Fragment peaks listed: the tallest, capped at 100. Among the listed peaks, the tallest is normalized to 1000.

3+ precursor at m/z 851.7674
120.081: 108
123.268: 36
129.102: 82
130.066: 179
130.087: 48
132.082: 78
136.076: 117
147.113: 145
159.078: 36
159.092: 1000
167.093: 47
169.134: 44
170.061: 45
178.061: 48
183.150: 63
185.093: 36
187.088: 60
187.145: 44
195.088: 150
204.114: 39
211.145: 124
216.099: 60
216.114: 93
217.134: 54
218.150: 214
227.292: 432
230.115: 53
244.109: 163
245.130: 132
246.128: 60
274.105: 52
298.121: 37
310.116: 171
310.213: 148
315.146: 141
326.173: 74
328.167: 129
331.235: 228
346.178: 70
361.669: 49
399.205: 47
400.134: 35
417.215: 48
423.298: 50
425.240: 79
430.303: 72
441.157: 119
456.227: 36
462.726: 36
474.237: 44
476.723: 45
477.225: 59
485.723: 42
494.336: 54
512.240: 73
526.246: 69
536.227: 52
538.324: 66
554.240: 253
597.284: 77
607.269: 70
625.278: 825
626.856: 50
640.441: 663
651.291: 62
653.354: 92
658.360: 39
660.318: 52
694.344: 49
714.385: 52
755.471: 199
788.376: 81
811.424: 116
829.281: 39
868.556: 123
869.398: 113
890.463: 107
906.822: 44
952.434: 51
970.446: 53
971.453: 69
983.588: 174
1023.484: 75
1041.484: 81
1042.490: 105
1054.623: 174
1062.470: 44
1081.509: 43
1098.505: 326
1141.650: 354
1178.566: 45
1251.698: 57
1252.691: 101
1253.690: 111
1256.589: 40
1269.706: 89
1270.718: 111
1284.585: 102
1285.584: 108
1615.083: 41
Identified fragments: 147.113 (y1); 218.150 (y2); 331.235 (y3); 430.303 (y4); 640.441 (y6); 755.471 (y7); 868.556 (y8); 983.588 (y9); 1054.623 (y10); 1141.650 (y11); 1269.706 (y12); 195.088 (b2); 310.116 (b3); 441.157 (b4); 554.240 (b5); 625.278 (b6); 361.669 (b7 2+); 869.398 (b8); 970.446 (b9); 485.723 (b9 2+); 1041.484 (b10); 1098.505 (b11); 1284.585 (b12); 129.102 (y1-H2O); 130.087 (y1-NH3); 1251.698 (y12-H2O); 1252.691 (y12-NH3); 536.227 (b5-H2O); 607.269 (b6-H2O); 952.434 (b9-H2O); 476.723 (b9-H2O 2+); 512.240 (b10-H2O 2+); 167.093 (a2); 526.246 (a5); 597.284 (a6); 1256.589 (a12); 159.078 (int SA); 183.150 (int PL-CO); 211.145 (int PL); 216.099 (int QS); 216.114 (int GW-CO); 217.134 (int PF-CO); 230.115 (int TAG); 244.109 (int GW); 245.130 (int PF); 274.105 (int SAD); 310.213 (int PLV); 315.146 (int WQ); 326.173 (int LDP); 328.167 (int PFT-H2O); 346.178 (int PFT); 417.215 (int APFT); 423.298 (int PLVI); 425.240 (int DPLV); 474.237 (int PFTAG); 494.336 (int PLVIA); 660.318 (int PFTAGW); 120.081 (immonium F); 159.092 (immonium W); 1042.490 (b10 iso1); 1253.690 (y12-NH3 iso1); 1270.718 (y12 iso1); 1285.584 (b12 iso1)
Peptide: GHDMLAPFTAGWQSADLDPLVIAK
Estimated confidence: 0.99
Runners-up: none found
Formula: C116H177N29O34S
Mass error: +2.7 ppm
Share of listed intensity explained: 77%
Order taken from the database: G1-H2, P19-L20

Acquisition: The biological material was derived from Arabidopsis thaliana. The sample: strain: Col-0; material: seedlings, 7-day-old; extract: streptavidin pull-down of biotinylated proteins, on-bead trypsin digest. The proteins were cleaved with trypsin. How were the spectra acquired? On Orbitrap Exploris 480, using HCD.